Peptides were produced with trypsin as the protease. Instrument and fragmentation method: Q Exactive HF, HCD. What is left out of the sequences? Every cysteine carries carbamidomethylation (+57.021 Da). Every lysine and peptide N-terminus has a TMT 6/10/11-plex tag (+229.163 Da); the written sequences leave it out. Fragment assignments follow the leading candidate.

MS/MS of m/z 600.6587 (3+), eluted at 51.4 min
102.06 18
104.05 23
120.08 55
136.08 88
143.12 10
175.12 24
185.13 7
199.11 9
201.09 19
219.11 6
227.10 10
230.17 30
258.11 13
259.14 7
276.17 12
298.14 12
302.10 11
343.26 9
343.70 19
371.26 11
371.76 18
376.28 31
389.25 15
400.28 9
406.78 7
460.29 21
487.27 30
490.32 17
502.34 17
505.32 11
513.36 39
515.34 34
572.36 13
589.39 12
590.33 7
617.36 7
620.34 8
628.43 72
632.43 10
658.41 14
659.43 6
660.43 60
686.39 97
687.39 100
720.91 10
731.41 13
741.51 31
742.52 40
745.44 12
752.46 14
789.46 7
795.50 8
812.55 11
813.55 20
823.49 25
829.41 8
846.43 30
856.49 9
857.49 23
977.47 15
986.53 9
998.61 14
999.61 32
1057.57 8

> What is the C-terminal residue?
The residue is arginine (R).

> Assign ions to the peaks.
Y immonium 136.08
b_4 660.43
F immonium 120.08
b_3 513.36
y_7 846.43
tag ion 230.17
b_5 823.49
y_1 175.12
M immonium 104.05
y_4 502.34
y_8 977.47
y_3 389.25
y_6 731.41
y_2 276.17
a_4 632.43
b_2 400.28
b_1 343.26
y_7-NH3 829.41
a_5 795.50
y_5 617.36
y_2-NH3 259.14

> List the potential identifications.
IGLFYMDNDLITR, probability 0.99
Another precursor seems to contribute: TIAIIAEGIPEALTR (3+), giving y_4 460.29, b_3 515.34, b_4 628.43, y_6 686.39, b_5 741.51, b_6 812.55, y_8 856.49, b_8 998.61